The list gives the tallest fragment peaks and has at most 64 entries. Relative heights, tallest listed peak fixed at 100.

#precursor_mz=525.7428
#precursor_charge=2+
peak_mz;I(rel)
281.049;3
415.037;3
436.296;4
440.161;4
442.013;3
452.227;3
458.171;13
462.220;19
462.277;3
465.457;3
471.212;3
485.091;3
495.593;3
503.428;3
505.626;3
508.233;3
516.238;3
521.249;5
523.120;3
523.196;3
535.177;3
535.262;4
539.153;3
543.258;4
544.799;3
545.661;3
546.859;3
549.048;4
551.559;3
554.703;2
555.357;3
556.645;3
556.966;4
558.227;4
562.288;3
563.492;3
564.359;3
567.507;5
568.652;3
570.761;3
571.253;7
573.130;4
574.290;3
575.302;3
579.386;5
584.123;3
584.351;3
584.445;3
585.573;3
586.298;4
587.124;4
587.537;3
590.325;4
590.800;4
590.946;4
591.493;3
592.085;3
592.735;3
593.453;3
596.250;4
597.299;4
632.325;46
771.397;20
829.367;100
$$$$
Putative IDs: {"ETGMGIAEDK": "good, 90%"}
PTMs: none
Chemical formula: C42H71N11O18S
Calculated monoisotopic mass: 1049.4699 Da
Matched intensity: 22%
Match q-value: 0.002
Source protein: Aldehyde-alcohol dehydrogenase (adhE1, Q184F6)
Ion assignments: 632.325 -> y6; 462.220 -> y4; 458.171 -> b5-H2O; 571.253 -> b6-H2O; 575.302 -> y5

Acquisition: The sample comes from Clostridioides difficile 630. Cleaved with trypsin.